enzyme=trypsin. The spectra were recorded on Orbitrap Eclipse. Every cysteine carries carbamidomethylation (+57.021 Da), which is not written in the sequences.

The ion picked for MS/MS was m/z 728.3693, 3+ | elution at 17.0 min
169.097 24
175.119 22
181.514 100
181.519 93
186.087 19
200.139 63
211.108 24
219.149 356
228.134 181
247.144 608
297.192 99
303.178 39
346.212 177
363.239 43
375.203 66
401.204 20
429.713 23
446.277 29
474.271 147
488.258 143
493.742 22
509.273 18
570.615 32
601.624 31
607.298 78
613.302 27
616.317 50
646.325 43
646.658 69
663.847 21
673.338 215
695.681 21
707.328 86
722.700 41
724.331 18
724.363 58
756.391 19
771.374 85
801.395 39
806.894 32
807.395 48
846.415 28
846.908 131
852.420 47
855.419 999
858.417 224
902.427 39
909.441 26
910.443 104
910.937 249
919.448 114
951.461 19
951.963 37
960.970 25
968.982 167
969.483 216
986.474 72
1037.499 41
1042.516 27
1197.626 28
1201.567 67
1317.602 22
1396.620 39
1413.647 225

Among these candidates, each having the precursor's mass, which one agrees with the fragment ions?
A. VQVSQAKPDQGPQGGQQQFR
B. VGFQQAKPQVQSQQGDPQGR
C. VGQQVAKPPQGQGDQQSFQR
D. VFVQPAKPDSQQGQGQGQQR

The answer is D, VFVQPAKPDSQQGQGQGQQR.

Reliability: secure, 99%
Peak labels:
169.10  int PA
175.12  y1+
186.09  int QG
200.14  int AK
219.15  a2+
228.13  int VQ
247.14  b2+
297.19  int PAK
303.18  y2+
346.21  b3+
375.20  int FVQ
401.20  y7++
429.71  y8++
446.28  a4+
474.27  b4+
488.26  y4+
493.74  y9++
509.27  int PAKPD
613.30  y17+++
616.32  y5+
646.33  y18+++
646.66  y18+++ iso1
673.34  y6+
707.33  y13++
722.70  prec-NH3+++
771.37  y14++
801.40  y7+
806.89  y15++
807.40  y15++ iso1
846.42  y16-H2O++
846.91  y16-NH3++
855.42  y16++
858.42  y8+
910.44  y17-H2O++
910.94  y17-NH3++
919.45  y17++
968.98  y18++
969.48  y18++ iso1
986.47  y9+
1042.52  y19++
1197.63  b11+
1201.57  y11+
1396.62  y13-NH3+
1413.65  y13+